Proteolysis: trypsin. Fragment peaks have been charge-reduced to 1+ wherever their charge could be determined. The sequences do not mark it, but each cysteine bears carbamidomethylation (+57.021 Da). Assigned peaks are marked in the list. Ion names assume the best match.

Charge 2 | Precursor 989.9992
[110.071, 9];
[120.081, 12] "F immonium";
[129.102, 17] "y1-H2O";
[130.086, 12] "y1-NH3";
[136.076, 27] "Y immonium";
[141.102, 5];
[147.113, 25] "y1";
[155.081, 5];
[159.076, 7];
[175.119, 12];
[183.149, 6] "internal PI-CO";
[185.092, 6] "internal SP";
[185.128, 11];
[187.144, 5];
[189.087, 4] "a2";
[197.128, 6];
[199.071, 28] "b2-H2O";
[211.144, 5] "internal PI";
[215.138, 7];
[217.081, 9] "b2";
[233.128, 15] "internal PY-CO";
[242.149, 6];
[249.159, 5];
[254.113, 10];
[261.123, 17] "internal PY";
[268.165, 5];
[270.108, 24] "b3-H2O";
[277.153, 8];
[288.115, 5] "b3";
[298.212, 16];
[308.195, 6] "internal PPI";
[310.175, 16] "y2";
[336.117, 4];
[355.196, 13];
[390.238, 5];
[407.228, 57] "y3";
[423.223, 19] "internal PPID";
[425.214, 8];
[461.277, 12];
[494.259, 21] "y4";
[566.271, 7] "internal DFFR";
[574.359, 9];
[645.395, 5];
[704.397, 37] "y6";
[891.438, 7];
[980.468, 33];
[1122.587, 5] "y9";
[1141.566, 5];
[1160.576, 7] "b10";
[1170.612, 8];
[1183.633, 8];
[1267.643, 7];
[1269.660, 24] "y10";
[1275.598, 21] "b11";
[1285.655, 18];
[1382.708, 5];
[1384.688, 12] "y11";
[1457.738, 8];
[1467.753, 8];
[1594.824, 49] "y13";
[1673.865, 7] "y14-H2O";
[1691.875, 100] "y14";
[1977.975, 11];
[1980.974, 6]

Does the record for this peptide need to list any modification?
Modifications to report: none.

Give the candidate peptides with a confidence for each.
1. DTAPPIDFFRDPLSPYK (0.99)